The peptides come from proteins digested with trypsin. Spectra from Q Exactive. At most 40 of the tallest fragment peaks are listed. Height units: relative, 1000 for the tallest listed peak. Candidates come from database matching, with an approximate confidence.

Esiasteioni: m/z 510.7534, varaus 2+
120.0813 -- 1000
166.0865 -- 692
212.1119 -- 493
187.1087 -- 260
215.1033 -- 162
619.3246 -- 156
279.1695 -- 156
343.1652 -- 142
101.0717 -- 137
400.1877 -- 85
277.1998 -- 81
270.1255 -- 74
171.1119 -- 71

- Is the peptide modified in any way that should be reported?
  Modifications to report: none.

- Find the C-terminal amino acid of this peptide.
  The residue is phenylalanine (F).

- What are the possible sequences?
  DVQGQDVLF
How sure: 99%

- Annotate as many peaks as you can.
  166.0865 = y1 | 279.1695 = y2 | 215.1033 = b2 | 343.1652 = b3 | 400.1877 = b4 | 187.1087 = a2 | 101.0717 = Q immonium | 120.0813 = F immonium

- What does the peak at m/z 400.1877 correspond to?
  The peak at m/z 400.1877 comes from b4, that is, the first 4 residues (DVQG), charge 1+.

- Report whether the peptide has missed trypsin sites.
  No missed sites.